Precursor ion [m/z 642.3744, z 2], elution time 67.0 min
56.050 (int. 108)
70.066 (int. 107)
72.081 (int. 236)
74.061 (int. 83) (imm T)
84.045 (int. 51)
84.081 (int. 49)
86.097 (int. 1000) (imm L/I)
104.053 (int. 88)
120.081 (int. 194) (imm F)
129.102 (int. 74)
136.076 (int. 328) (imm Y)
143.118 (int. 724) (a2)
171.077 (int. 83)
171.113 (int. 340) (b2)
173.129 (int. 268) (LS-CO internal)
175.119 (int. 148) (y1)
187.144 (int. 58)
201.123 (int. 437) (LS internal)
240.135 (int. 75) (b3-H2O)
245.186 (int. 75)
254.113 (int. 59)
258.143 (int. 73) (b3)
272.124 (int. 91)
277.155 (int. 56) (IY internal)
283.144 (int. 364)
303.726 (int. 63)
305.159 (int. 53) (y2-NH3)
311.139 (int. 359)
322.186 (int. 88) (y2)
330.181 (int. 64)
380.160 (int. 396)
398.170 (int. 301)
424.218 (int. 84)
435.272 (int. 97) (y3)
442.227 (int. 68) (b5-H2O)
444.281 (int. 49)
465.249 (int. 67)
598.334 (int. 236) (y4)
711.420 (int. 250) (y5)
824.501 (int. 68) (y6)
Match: GLSTTIIYIFR, 0.99
Molecular formula: C61H98N14O16 | Share of listed intensity explained: 62% | Bond coverage: 8 of 10 | From protein: Glutamine-binding protein/glutamine transport system permease (FTRO_0060550, A0A3F3HFX7) | Protein positions: 318-328 | Neutral mass: 1282.734 Da | Stretches of unproven order: G1-L2

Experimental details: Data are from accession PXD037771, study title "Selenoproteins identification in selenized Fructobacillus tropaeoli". The sample was prepared from Fructobacillus tropaeoli. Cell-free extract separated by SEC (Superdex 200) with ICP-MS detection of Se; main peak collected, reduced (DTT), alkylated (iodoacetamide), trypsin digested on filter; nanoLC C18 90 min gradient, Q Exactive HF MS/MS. Sample details: strain: CRL 2034; material: cell-free extract; medium: MRSf; time: 24 h growth; extract: size-exclusion chromatography selenium peak fraction, trypsin digest. The protease used was trypsin. For these measurements the instrument was Q Exactive HF and fragmentation was done by HCD.